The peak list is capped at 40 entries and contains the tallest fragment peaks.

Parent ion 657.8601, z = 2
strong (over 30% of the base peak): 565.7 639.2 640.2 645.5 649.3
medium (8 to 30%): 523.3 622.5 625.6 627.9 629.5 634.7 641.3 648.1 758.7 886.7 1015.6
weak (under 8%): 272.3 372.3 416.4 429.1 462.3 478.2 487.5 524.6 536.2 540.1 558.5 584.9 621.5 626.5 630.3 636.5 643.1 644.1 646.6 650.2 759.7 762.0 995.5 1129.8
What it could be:
* GQNEQISAAIKR (confident)
Mods: none | Calculated monoisotopic mass: 1313.7052 Da | Bonds covered: 9 of 11 | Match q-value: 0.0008 | Source protein: NTF2 domain-containing protein (Tb10.70.5500, Q38C20) | Position in protein: 527-538 | Protein's organism: Trypanosoma brucei | Observed mass: 1313.706 Da | Order taken from the database: I10-R12
Labelled peaks:
m/z 272.3: a3
m/z 416.4: y3
m/z 429.1: b4
m/z 487.5: y4
m/z 558.5: y5
m/z 565.7: y10(2+)
m/z 629.5: y11(2+)
m/z 645.5: y6
m/z 646.6: y6 isotope
m/z 649.3: parent-18(2+)
m/z 758.7: y7
m/z 759.7: y7 isotope
m/z 886.7: y8
m/z 995.5: b10-17
m/z 1015.6: y9
m/z 1129.8: y10

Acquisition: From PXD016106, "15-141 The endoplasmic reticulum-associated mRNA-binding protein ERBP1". The origin of the sample is Trypanosoma brucei. Sample conditions: material: bloodstream-form cells, affinity-purified protein complexes; extract: tandem affinity purification eluate. The proteins underwent trypsin digestion. Measured on LTQ Orbitrap (CID). Fragment m/z values are accurate only to about 0.5.